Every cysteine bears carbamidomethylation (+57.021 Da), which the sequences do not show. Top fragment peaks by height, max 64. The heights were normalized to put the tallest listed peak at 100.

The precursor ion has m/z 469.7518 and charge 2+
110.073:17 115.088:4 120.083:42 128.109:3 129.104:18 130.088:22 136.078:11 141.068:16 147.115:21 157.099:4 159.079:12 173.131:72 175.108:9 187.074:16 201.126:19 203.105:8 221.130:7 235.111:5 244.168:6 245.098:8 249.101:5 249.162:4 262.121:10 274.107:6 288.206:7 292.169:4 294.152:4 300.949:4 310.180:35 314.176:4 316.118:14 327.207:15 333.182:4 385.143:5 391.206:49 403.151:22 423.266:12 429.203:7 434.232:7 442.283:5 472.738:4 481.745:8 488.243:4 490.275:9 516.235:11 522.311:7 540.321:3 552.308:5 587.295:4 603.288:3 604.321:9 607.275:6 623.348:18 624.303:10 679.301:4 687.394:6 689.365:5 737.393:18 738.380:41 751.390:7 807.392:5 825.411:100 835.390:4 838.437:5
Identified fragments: 129.104 is y1-H2O; 130.088 is y1-NH3; 136.078 is imm. Y; 147.115 is y1; 159.079 is int(N[Deamidated]A-CO); 173.131 is a2; 187.074 is int(N[Deamidated]A); 201.126 is b2; 274.107 is int(SN[Deamidated]A); 292.169 is y2-H2O; 310.180 is y2; 314.176 is int(AEI); 316.118 is int(N[Deamidated]AE); 403.151 is int(SN[Deamidated]AE); 423.266 is y3; 429.203 is int(N[Deamidated]AEI); 488.243 is a5; 516.235 is b5; 552.308 is y4; 623.348 is y5; 738.380 is y6; 807.392 is y7-H2O; 825.411 is y7
Putative IDs:
1. ISN[Deamidated]AEIYK [99%]
Modified residues: deamidation on N3
Molecular formula: C42H67N9O15
Precursor mass error: +14.2 ppm
From protein: Fructose-specific PTS transporter subunit EIIC (RAK27_05935, A0AAW9K4L0)
Organism: Carnobacterium maltaromaticum
Residues the ladder does not order: none

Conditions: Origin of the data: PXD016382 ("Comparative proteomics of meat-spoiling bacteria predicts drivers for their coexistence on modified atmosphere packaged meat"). Experimental condition: material: bacterial cells; medium: meat simulation medium; time: exponential growth phase. The protease here was trypsin. Mass spectrometer: Q Exactive HF-X. Fragmentation method: HCD.